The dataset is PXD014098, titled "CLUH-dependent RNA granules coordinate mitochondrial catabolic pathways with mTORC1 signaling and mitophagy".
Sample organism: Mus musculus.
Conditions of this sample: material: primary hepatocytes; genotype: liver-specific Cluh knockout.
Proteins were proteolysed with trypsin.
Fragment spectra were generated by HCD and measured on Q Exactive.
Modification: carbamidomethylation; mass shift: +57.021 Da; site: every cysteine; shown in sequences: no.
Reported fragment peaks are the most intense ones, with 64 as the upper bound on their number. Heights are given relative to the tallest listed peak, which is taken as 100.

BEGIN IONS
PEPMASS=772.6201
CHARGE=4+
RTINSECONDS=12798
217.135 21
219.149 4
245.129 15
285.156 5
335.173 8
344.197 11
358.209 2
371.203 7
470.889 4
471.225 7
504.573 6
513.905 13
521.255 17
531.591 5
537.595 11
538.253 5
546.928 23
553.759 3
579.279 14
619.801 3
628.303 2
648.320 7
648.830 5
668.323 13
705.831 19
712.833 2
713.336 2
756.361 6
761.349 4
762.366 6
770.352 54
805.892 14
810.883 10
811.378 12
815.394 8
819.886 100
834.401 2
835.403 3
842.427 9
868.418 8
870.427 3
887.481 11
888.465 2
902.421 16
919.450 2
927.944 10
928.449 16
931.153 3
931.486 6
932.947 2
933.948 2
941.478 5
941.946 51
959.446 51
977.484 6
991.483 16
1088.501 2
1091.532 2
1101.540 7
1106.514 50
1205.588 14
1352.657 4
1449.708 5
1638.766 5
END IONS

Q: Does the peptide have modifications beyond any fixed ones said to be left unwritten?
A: Negative.

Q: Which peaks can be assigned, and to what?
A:
335.173 → y3 +GMK
521.255 → y4 +W
668.323 → y5 +F
815.394 → y6 +F
902.421 → y7 +S
959.446 → y8 +G
1106.514 → y9 +F
553.759 → y9++
1205.588 → y10 +V
1352.657 → y11 +F
1449.708 → y12 +P
371.203 → b3 +DVR
1101.540 → b10
619.801 → b11++ +H
648.320 → b12++ +G
705.831 → b13++ +D
470.889 → b13+++
770.352 → b14++ +E
513.905 → b14+++
1638.766 → b15 +V
819.886 → b15++
546.928 → b15+++
868.418 → b16++ +P
579.279 → b16+++
941.946 → b17++ +F
628.303 → b17+++
991.483 → b18++ +V
471.225 → y8-H2O++
1088.501 → y9-H2O
761.349 → b14-H2O++
810.883 → b15-H2O++
811.378 → b15-NH3++
932.947 → b17-H2O++
217.135 → internal PF-CO
245.129 → internal PF
285.156 → internal VNA
344.197 → internal VPF

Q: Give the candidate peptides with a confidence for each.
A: DVRPPHVNADHGDEVPFVFGSFFWGMK
Reliability: confident

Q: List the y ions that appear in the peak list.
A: y3, y4, y5, y6, y7, y8, y9, y10, y11 and y12.

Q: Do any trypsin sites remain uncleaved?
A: Missed cleavages: none.

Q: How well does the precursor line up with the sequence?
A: The computed m/z is 772.6197; the error is therefore +0.5 ppm.